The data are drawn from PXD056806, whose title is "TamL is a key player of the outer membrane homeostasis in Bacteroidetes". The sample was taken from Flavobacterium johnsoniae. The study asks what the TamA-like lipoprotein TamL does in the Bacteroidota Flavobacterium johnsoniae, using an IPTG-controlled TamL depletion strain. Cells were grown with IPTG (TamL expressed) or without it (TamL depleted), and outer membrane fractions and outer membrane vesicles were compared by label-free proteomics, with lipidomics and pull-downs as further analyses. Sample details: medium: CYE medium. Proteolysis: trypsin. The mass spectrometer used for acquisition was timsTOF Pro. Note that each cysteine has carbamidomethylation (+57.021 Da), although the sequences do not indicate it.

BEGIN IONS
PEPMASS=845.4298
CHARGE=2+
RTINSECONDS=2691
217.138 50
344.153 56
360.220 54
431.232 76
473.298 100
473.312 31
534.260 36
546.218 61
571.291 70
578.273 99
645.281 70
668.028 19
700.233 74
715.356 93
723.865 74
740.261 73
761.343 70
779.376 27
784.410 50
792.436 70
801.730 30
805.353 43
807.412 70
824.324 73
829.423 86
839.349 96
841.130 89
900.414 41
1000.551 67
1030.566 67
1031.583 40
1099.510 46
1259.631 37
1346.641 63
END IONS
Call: MLVSDNTQAQEIVNK, highly likely
Elemental formula: C70H120N20O26S; Bond coverage: 6 of 14; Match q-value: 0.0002; Precursor neutral mass: 1688.845 Da
Assignments: {"y3": 360.220, "y4": 473.312, "y9": 1030.566, "y11": 1259.631, "y12": 1346.641, "b4": 431.232, "b7": 761.343, "y7-NH3": 784.410, "a2": 217.138}